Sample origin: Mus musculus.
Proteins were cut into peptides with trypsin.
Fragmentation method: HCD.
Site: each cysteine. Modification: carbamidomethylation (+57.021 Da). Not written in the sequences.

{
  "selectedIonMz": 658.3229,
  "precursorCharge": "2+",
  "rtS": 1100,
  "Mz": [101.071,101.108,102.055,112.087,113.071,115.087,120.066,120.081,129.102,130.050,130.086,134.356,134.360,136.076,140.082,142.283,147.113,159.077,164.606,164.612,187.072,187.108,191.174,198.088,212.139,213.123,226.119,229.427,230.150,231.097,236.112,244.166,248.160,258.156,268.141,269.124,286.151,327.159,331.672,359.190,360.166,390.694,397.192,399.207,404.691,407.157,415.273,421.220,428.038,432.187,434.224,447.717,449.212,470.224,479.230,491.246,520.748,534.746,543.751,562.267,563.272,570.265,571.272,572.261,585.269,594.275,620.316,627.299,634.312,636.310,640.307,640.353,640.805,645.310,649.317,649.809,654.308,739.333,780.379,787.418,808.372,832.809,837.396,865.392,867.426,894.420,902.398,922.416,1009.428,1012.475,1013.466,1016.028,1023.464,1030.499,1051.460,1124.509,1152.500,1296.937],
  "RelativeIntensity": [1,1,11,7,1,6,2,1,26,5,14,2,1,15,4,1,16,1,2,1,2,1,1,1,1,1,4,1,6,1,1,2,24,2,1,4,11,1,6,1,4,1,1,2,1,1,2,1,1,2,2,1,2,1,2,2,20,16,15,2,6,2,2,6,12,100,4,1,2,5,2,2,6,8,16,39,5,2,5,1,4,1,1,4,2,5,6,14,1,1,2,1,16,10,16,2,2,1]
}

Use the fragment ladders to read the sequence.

The precursor appears at m/z 658.3229 with charge 2+; its neutral mass is 1314.631 Da.

y series, reading in from the C-terminus, initial value water plus a proton (19.018):
y1 147.113: +128.095 = K
y2 248.160: +101.047 = T
y ion 434.224: +186.064 = a mass that would fit W, or A + D, or E + G
y ion 491.246: +57.022 = G
y ion 654.308: +163.062 = Y
y ion 867.426: +213.118 = a mass that would fit G + R, or N + V
y ion 1030.499: +163.073 = Y
Difference between MH+ and the last y ion: 285.14 = a mass that would fit E + R, or V + W

b ions read from the N-terminal end; the starting point is a proton (1.007):
b1 130.050: +129.043 = a gap consistent with E
b2 286.151: +156.101 = R
b3 449.212: +163.061 = Y

That gives {129.043}RY{213.118}YG{186.064}TK; these steps do not settle the rest.

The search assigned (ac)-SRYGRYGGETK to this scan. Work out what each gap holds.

(ac)-S accounts for the 129.043 gap (calc. 129.043).
GR accounts for the 213.118 gap (calc. 213.123).
GE accounts for the 186.064 gap (calc. 186.064).
Total: 1314.632 Da calculated, 1314.631 Da from the precursor.

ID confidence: 99%
Fragment ions: 147.113 = y1, 248.160 = y2, 434.224 = y4, 491.246 = y5, 654.308 = y6, 867.426 = y8, 1030.499 = y9, 130.050 = b1, 286.151 = b2, 449.212 = b3, 331.672 = b5(2+), 470.224 = b8(2+), 534.746 = b9(2+), 585.269 = b10(2+), 129.102 = y1-H2O, 130.086 = y1-NH3, 230.150 = y2-H2O, 359.190 = y3-H2O, 397.192 = y7-NH3(2+), 1012.475 = y9-H2O, 1013.466 = y9-NH3, 268.141 = b2-H2O, 269.124 = b2-NH3, 432.187 = b3-NH3, 645.310 = b5-NH3, 808.372 = b6-NH3, 404.691 = b6-NH3(2+), 865.392 = b7-NH3, 922.416 = b8-NH3, 1051.460 = b9-NH3, 1152.500 = b10-NH3, 102.055 = a1, 258.156 = a2, 421.220 = a3, 649.317 = precursor-H2O(2+), 649.809 = precursor-NH3(2+), 159.077 = internal GE-CO, 187.072 = internal GE, 231.097 = internal ET, 407.157 = internal YGGE, 101.108 = imm K, 112.087 = imm R-NH3, 136.076 = imm Y